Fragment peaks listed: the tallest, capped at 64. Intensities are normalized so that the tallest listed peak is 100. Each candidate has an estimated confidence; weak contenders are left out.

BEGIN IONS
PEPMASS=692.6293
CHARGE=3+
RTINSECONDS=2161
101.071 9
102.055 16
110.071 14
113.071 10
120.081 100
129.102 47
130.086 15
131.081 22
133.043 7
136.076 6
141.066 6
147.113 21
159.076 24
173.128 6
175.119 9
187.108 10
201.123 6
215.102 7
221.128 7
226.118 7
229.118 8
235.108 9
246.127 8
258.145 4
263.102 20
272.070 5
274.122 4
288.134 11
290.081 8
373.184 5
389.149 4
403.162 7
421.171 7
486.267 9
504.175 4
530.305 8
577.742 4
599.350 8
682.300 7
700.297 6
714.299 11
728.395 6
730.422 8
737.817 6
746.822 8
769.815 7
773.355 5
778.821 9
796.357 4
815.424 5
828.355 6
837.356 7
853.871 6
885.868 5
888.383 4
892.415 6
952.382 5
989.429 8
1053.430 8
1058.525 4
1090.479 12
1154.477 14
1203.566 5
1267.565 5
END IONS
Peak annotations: 147.113 is y1 +K; 700.297 is y6; 837.356 is y7 +H; 952.382 is y8 +D; 1053.430 is y9 +T; 1154.477 is y10 +T; 577.742 is y10++; 1267.565 is y11 +L; 714.299 is y12++ +C(+57.02); 778.821 is y13++ +E; 828.355 is y14++ +V; 885.868 is y15++ +D; 159.076 is b2 +GT; 421.171 is b4 +FD; 129.102 is y1-H2O; 130.086 is y1-NH3; 773.355 is y7-CH4SO; 888.383 is y8-CH4SO; 989.429 is y9-CH4SO; 1090.479 is y10-CH4SO; 1203.566 is y11-CH4SO; 682.300 is y12-CH4SO++; 746.822 is y13-CH4SO++; 769.815 is y13-H2O++; 796.357 is y14-CH4SO++; 853.871 is y15-CH4SO++; 141.066 is b2-H2O; 288.134 is b3-H2O; 403.162 is b4-H2O; 131.081 is a2; 187.108 is internal DV-CO; 201.123 is internal VE-CO; 215.102 is internal DV; 229.118 is internal VE; 235.108 is internal FD-CO; 246.127 is internal C(+57.02)L-CO; 263.102 is internal FD; 272.070 is internal EC(+57.02)-H2O; 274.122 is internal C(+57.02)L; 290.081 is internal EC(+57.02); 389.149 is internal VEC(+57.02); 504.175 is internal DVEC(+57.02); 102.055 is immonium E; 110.071 is immonium H; 120.081 is immonium F; 133.043 is immonium C(cam); 136.076 is immonium Y
Peptide call: GTFDVEC(+57.02)LTTDHYT(+27.99)GGM(+15.99)K (85%)
Modified residues: carbamidomethylation on C7, formylation on T14 and oxidation on M17 | Formula: C87H130N22O33S2 | Theoretical neutral mass: 2074.8612 Da | Share of listed intensity explained: 82% | Source protein: Ceruloplasmin (Cp, Q61147) | Order taken from the database: G1-T2, Y13-M17

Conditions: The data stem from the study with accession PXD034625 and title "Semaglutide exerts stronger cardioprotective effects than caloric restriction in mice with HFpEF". In terms of species, the sample is from Mus musculus. Sample conditions: material: blood plasma. The protein sample was treated with trypsin for digestion. Tandem mass spectra were obtained by HCD.